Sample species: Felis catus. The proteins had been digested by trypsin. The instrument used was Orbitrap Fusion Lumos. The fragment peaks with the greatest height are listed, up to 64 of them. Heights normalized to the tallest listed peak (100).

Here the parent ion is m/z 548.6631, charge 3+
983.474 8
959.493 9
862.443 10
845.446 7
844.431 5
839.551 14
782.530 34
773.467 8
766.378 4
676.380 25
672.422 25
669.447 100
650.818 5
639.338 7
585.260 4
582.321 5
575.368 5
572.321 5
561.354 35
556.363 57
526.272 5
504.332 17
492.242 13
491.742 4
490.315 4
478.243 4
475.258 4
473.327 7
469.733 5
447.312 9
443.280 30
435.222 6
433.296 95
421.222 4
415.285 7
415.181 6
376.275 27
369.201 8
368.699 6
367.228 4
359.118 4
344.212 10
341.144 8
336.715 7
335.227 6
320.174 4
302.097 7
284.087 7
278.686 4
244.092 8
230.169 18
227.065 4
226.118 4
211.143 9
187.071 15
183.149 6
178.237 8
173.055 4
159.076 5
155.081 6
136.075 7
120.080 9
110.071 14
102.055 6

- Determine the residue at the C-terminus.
  K (lysine).

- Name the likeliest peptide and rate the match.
  (tmt)-NVLLLGEDGAGK(tmt)
Est. probability: 99%
Close rivals: none

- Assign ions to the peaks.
  376.275 [y1] | 433.296 [y2] | 504.332 [y3] | 561.354 [y4] | 676.380 [y5] | 862.443 [y7] | 344.212 [b1] | 443.280 [b2] | 556.363 [b3] | 669.447 [b4] | 782.530 [b5] | 839.551 [b6] | 844.431 [y7-H2O] | 415.285 [a2] | 159.076 [int. GE-CO] | 173.055 [int. DG] | 187.071 [int. GE] | 244.092 [int. DGA] | 284.087 [int. GED-H2O] | 302.097 [int. GED] | 359.118 [int. GEDG] | 415.181 [int. LGED] | 102.055 [immonium E] | 230.169 [cleaved tag]

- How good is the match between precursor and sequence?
  The calculated m/z comes out at 548.6626, for an error of +0.9 ppm.

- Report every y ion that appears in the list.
  y1, y2, y3, y4, y5 and y7.